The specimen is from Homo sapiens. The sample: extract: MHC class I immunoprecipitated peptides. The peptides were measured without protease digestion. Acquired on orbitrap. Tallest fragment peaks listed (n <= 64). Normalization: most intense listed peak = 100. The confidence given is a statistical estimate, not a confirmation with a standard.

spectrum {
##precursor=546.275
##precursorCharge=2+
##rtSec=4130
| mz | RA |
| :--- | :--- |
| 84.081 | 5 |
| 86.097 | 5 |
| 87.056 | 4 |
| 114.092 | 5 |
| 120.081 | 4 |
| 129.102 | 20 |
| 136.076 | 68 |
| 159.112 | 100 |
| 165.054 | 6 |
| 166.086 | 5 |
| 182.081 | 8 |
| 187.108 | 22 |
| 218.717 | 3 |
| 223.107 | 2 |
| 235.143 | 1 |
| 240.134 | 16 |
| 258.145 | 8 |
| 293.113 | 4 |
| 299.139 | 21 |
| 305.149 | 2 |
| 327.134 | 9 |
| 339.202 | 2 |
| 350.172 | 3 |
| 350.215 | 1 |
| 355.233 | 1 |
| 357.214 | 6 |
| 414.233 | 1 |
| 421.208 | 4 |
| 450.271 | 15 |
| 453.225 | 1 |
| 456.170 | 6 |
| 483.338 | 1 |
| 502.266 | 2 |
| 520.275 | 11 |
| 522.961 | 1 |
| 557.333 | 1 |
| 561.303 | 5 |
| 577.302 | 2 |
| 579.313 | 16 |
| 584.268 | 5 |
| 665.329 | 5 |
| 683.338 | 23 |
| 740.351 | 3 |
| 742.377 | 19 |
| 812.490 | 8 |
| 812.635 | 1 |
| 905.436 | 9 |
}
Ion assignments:
84.081,immonium K-NH3
120.081,immonium F
136.076,immonium Y
159.112,a2
166.086,y1
187.108,b2
223.107,y2
240.134,EK-H2O internal
258.145,EK internal
293.113,YE internal
299.139,YY-CO internal
327.134,YY internal
339.202,EKV-H2O internal
350.172,b3
357.214,EKV internal
414.233,EKVG internal
421.208,YEK internal
450.271,y4
453.225,y7++
520.275,YEKV internal
561.303,y5-H2O
579.313,y5
584.268,YYEK internal
742.377,y6
905.436,y7
Ranking:
  SVYYEKVGF, probability 99%
Modified residues: none
Calculated mass: 1090.5335 Da
Intensity explained: 76%
Bond coverage: 6 of 8
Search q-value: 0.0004
From protein: TBC1 domain family member 7 (TBC1D7, Q9P0N9)
Precursor neutral mass: 1090.535 Da